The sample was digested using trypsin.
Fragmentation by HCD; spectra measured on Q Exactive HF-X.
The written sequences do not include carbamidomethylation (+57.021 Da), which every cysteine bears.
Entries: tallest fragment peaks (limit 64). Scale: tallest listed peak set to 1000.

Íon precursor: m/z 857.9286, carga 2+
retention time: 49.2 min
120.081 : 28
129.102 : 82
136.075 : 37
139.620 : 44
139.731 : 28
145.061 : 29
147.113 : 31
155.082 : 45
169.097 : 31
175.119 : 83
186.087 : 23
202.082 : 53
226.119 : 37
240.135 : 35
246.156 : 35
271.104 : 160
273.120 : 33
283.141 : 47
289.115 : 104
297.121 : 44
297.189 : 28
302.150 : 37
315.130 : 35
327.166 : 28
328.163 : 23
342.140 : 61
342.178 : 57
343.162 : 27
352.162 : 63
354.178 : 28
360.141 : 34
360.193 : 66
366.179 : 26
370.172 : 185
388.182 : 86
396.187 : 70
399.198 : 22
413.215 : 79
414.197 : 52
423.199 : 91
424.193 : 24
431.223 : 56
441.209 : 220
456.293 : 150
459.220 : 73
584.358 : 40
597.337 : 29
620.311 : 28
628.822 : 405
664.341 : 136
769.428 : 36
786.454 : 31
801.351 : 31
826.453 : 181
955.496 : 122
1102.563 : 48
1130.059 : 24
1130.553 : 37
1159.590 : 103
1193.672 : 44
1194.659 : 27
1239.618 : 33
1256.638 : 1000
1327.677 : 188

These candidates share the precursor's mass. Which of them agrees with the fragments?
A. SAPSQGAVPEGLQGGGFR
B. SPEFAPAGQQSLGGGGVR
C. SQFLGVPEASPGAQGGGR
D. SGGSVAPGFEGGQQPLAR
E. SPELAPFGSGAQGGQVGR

Answer: D
The number of matched b and y ions is 2 for A, 1 for B, 3 for C, 18 for D and 1 for E.

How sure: 0.99
Peak assignments:
- 120.08: imm(F)
- 145.06: b2
- 155.08: int. PG
- 169.10: int. AP
- 175.12: y1
- 186.09: int. GQ
- 202.08: b3
- 226.12: int. QP
- 246.16: y2
- 271.10: b4-18
- 289.12: b4
- 302.15: int. PGF
- 354.18: int. QQP
- 370.17: b5-18
- 388.18: b5
- 431.22: a6
- 441.21: b6-18
- 456.29: y4
- 459.22: b6
- 584.36: y5
- 620.31: y12-17^2
- 628.82: y12^2
- 664.34: y13^2
- 769.43: y7
- 826.45: y8
- 955.50: y9
- 1102.56: y10
- 1159.59: y11
- 1239.62: y12-17
- 1256.64: y12
- 1327.68: y13